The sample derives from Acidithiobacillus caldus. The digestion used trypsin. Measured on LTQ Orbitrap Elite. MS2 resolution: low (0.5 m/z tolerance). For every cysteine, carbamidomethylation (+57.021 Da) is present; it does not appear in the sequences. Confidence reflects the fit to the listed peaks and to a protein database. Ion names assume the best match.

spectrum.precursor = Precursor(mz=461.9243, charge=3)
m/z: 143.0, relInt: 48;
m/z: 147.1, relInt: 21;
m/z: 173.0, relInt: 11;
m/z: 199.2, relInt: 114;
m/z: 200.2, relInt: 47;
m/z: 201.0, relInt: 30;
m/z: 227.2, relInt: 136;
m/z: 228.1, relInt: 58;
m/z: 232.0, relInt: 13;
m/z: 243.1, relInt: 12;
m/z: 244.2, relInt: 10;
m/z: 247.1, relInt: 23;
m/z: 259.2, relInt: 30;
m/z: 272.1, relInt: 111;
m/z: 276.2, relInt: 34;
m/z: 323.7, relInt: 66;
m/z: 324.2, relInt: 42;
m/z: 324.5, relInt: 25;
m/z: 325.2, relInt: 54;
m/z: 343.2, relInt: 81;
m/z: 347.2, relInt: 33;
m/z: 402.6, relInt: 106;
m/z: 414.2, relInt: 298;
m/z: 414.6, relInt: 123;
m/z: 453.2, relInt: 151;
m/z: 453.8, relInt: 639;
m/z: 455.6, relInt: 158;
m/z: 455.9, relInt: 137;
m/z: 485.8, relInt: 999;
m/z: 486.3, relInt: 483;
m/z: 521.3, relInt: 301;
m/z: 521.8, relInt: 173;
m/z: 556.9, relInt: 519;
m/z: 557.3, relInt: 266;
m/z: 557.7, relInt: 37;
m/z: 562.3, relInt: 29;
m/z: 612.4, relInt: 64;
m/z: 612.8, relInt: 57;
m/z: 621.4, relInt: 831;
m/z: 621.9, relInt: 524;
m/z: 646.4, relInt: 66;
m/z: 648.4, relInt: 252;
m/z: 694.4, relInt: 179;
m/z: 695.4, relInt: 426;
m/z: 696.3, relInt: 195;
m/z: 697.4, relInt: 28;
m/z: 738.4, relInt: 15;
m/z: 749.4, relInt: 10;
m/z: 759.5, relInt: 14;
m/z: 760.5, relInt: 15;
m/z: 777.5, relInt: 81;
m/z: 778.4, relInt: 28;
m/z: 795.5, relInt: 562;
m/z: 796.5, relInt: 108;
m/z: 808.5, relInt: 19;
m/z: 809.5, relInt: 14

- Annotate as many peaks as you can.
  276.2 y2, 646.4 y6, 323.7 y6++, 485.8 y9++, 521.3 y10++, 556.9 y11++, 621.4 y12++, 143.0 b2, 272.1 b3, 343.2 b4, 414.2 b5, 738.4 b8, 453.8 b10++, 612.4 y12-H2O++, 325.2 b4-H2O, 455.9 precursor-H2O+++

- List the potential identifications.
  AAEAAPVKPATTTR, firm

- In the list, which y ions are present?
  y2, y6, y9, y10, y11 and y12.

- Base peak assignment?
  At m/z 485.8 the ion is y9++, which denotes the last 9 residues (PVKPATTTR), charge 2+.

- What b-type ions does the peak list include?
  b2, b3, b4, b5, b8 and b10.

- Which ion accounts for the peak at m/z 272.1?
  That's b3 at m/z 272.1, in other words the first 3 residues (AAE), charge 1+.